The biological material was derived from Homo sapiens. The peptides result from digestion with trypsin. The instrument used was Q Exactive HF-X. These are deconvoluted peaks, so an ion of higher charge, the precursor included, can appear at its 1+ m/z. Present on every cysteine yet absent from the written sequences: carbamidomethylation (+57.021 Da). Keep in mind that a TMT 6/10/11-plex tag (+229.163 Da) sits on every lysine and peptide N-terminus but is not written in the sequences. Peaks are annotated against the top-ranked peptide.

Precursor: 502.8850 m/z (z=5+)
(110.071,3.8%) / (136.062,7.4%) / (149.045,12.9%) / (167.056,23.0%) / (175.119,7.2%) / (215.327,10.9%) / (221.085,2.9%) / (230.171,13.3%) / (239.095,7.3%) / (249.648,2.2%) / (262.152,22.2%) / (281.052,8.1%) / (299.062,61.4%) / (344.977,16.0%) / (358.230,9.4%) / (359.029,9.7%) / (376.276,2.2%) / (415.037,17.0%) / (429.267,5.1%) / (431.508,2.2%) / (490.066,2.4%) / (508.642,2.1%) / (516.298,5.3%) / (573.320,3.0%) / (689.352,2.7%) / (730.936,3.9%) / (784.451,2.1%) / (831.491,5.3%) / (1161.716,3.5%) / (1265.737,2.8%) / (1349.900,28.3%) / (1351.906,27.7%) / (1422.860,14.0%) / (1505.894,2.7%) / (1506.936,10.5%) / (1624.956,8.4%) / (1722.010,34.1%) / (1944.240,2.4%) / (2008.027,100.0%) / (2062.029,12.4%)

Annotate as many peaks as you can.
175.119 [y1]; 262.152 [y2]; 831.491 [y5]; 1422.860 [y8]; 508.642 [y9^3+]; 1624.956 [y10]; 1722.010 [y11]; 358.230 [b1]; 429.267 [b2]; 516.298 [b3]; 573.320 [b4]; 1505.894 [y9-18]; 1161.716 [int. PKHPKD]; 110.071 [H immonium]; 230.171 [intact tag]

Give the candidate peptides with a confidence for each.
QASGDTPTTPKHPKDSR
Chance of being right: 0.99

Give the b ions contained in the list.
b1, b2, b3 and b4.

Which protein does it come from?
Calcineurin-binding protein cabin-1 (CABIN1, Q9Y6J0), residues 1919 to 1935.

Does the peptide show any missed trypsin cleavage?
2: after K11 and K14.